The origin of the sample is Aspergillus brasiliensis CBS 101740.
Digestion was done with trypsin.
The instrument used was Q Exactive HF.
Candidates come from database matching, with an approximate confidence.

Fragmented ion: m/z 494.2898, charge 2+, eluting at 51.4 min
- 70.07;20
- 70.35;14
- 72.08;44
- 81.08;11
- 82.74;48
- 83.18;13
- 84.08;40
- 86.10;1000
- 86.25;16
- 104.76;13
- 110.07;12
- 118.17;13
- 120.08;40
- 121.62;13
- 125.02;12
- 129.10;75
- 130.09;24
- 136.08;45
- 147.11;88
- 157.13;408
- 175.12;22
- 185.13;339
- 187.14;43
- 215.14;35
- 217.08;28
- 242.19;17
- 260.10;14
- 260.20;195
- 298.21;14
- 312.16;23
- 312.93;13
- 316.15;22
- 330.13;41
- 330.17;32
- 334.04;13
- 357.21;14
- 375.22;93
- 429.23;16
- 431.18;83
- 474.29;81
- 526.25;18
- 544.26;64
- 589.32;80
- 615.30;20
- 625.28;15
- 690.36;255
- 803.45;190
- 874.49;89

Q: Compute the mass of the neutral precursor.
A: Multiplying (m/z − 1.00728) by 2 gives a neutral mass of 986.565 Da.

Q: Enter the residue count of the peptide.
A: Peptide length = 9 residues.

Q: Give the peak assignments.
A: 147.11 (y(1)) | 260.20 (y(2)) | 375.22 (y(3)) | 474.29 (y(4)) | 589.32 (y(5)) | 690.36 (y(6)) | 803.45 (y(7)) | 874.49 (y(8)) | 185.13 (b(2)) | 129.10 (y(1)-18) | 130.09 (y(1)-17) | 242.19 (y(2)-18) | 357.21 (y(3)-18) | 429.23 (y(8)-17^2) | 157.13 (a(2)) | 187.14 (internal-IT-28) | 215.14 (internal-IT) | 217.08 (internal-TD) | 312.16 (internal-ITD-18) | 316.15 (internal-TDV) | 330.13 (internal-DVD) | 330.17 (internal-ITD) | 431.18 (internal-TDVD) | 72.08 (V immonium) | 84.08 (K-17 immonium) | 86.10 (L/I immonium)

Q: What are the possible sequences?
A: LAITDVDLK, 99%

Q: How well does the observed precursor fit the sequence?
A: Using the theoretical m/z of 494.2897, one obtains an error of +0.2 ppm.

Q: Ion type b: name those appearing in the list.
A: b2.

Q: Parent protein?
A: Phosphoglycerate kinase (ASPBRDRAFT_121608, A0A1L9UQT3), residues 7 to 15.